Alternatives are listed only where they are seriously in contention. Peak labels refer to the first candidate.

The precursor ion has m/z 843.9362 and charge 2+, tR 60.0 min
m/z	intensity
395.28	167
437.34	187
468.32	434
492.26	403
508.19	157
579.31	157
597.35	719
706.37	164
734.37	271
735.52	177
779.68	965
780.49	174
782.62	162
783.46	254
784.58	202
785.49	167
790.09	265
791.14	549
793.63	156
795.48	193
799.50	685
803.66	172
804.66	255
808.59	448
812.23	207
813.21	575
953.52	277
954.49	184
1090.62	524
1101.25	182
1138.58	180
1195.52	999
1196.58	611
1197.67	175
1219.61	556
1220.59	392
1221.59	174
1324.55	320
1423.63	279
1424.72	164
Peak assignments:
468.32  y3
597.35  y4
783.46  y6
953.52  y8
1138.58  y10
1195.52  y11
1324.55  y12
1423.63  y13
793.63  y14^2+
492.26  b4
734.37  b7
1090.62  b11
1219.61  b12
579.31  y4-H2O
706.37  a7
954.49  y8 isotope
1196.58  y11 isotope
1220.59  b12 isotope
1424.72  y13 isotope
Match: TR[+6.0201]VEGGQLGGEEWTR[+6.0201]
Confidence: 0.99
Other contenders: none close
Monoisotopic mass: 1685.8524 Da
Precursor mass error: +3.2 ppm
Share of listed intensity explained: 53%
Bonds covered: 9 of 14
From protein: SHC-transforming protein 1 (SHC1, P29353)
Precursor neutral mass: 1685.858 Da
Order taken from the database: G6-Q7, L8-G9, G10-E11, W13-R15

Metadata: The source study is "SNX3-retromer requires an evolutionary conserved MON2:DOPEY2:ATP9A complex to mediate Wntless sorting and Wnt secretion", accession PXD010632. The sample was taken from Homo sapiens. Recorded for this sample: strain: RPE-1; material: cell lysate; extract: GFP nanotrap immunoprecipitation; silac channels: GFP (light), GFP-SNX3 (medium), GFP-SNX12 (heavy). For digestion, trypsin was used. Mass spectrometer: LTQ Orbitrap Velos. Fragmentation method: CID. MS2 resolution: low (0.5 m/z tolerance).